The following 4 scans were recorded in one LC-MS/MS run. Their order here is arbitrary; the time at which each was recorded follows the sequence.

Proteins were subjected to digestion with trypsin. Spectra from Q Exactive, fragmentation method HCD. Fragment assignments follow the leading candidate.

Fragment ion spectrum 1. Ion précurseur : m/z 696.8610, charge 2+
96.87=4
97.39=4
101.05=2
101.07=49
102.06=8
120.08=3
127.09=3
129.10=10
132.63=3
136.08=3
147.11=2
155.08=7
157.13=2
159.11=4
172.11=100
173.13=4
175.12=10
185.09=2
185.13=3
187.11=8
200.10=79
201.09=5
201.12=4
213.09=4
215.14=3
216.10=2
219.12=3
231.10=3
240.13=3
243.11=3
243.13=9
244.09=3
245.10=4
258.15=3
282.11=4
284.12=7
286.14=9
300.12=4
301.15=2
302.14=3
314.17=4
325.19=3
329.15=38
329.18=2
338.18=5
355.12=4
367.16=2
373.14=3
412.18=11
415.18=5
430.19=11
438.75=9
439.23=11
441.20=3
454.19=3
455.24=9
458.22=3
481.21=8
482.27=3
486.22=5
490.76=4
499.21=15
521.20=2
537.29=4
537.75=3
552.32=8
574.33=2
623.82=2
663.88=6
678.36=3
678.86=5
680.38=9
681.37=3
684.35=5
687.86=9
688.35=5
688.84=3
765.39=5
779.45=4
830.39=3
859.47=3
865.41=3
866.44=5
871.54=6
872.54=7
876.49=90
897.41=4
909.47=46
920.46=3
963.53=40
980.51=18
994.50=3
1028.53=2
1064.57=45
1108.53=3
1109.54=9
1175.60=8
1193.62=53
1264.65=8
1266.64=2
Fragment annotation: 101.07 = a1, 102.06 = Imm-E, 136.08 = Imm-Y, 172.11 = a2, 175.12 = y1, 185.09 = int. SP, 200.10 = b2, 201.09 = int. AE, 213.09 = int. ET-H2O, 215.14 = int. LT, 231.10 = int. ET, 284.12 = int. AET-H2O, 286.14 = int. TSP, 301.15 = a3, 302.14 = int. AET, 325.19 = int. PVQ, 329.15 = b3, 338.18 = y2, 412.18 = b4-H2O, 415.18 = int. ETSP, 430.19 = b4, 438.75 = y7 2+, 439.23 = y3, 482.27 = y8 2+, 499.21 = b5-H2O, 552.32 = y4, 623.82 = y11-H2O 2+, 680.38 = y5, 779.45 = y6, 859.47 = y7-NH3, 876.49 = y7, 963.53 = y8, 1064.57 = y9, 1175.60 = y10-H2O, 1193.62 = y10, 1264.65 = y11
Assignment: [Carbamidomethyl]-AAETSPVQLTYR
ID confidence: 0.85
Elution time: 112.3 minutes

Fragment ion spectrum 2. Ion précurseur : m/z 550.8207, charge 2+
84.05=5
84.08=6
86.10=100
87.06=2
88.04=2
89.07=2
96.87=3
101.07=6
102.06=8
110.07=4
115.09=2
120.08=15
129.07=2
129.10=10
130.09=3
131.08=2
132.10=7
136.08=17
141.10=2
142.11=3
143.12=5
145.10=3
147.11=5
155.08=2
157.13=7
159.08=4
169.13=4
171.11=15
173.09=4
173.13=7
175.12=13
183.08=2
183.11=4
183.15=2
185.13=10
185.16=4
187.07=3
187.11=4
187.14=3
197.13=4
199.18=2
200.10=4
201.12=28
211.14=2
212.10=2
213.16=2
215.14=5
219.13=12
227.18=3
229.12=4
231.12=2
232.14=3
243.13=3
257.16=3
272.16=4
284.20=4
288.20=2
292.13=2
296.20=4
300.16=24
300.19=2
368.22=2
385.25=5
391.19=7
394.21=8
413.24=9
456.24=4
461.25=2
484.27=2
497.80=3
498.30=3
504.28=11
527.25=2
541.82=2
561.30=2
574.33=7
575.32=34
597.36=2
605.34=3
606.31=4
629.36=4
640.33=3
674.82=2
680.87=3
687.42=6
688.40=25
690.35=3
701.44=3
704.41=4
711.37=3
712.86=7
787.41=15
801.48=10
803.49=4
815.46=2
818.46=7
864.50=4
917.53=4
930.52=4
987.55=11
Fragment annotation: 84.05 = Imm-E-H2O, 86.10 = Imm-L/I, 102.06 = Imm-E, 143.12 = a2, 157.13 = int. LA-CO, 159.08 = int. GE-CO, 171.11 = b2, 173.13 = int. LS-CO, 175.12 = y1, 183.11 = int. LS-H2O, 185.13 = int. LA, 187.07 = int. GE, 199.18 = int. LL-CO, 201.12 = int. LS, 215.14 = int. EL-CO, 227.18 = int. LL, 243.13 = int. EL, 272.16 = a3, 300.16 = b3, 385.25 = a4, 391.19 = y3, 413.24 = b4, 504.28 = y4, 541.82 = p-H2O 2+, 575.32 = y5, 597.36 = b6, 688.40 = y6, 801.48 = y7, 930.52 = y8, 987.55 = y9
Assignment: LGELLALSER
ID confidence: 0.99
Elution time: 151.4 minutes

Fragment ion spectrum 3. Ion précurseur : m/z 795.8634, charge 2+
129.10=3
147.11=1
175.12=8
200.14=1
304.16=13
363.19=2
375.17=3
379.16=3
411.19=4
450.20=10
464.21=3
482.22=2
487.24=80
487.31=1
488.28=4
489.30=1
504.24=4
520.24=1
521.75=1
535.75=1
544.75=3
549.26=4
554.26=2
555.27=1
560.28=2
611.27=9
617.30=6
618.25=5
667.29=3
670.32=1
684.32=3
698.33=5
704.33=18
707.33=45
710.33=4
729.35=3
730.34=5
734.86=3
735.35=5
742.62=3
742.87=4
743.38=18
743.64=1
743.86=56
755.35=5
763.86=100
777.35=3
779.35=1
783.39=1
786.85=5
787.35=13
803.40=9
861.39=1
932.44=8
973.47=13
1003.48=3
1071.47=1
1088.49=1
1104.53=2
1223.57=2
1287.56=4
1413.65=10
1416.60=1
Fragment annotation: 175.12 = y1, 200.14 = a2, 304.16 = y2, 375.17 = b3, 487.24 = y8 2+, 504.24 = y4, 535.75 = y9-H2O 2+, 544.75 = y9 2+, 554.26 = b5-CH4SO, 618.25 = b5, 730.34 = y6, 763.86 = p-CH4SO 2+, 786.85 = p-H2O 2+, 787.35 = p-NH3 2+, 861.39 = b7, 973.47 = y8, 1071.47 = y9-NH3, 1088.49 = y9, 1223.57 = b11-CH4SO, 1287.56 = b11, 1416.60 = b12
Assignment: NLM[Oxidation]QN[Deamidated]SRPEAEER
ID confidence: 0.99
Elution time: 53.2 minutes

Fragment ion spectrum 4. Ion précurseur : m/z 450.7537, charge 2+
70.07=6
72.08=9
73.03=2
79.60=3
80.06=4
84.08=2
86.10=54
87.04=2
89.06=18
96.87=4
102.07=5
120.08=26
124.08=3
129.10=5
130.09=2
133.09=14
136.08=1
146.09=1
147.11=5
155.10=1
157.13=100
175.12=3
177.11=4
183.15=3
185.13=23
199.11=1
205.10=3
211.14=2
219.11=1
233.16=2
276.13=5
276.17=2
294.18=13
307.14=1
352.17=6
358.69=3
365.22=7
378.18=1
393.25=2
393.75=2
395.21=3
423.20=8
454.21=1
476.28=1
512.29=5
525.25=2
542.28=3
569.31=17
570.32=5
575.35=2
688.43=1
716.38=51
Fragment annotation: 84.08 = Imm-K-NH3, 86.10 = Imm-L/I, 120.08 = Imm-F, 129.10 = y1-H2O, 130.09 = y1-NH3, 147.11 = y1, 157.13 = a2, 185.13 = b2, 205.10 = int. FG, 219.11 = int. FA, 276.13 = int. GFA, 276.17 = y2-H2O, 294.18 = y2, 352.17 = int. FGF, 358.69 = y6 2+, 365.22 = y3, 423.20 = int. FGFA, 512.29 = y4, 569.31 = y5, 716.38 = y6
Assignment: AIFGFAFK
ID confidence: 0.99
Elution time: 184.5 minutes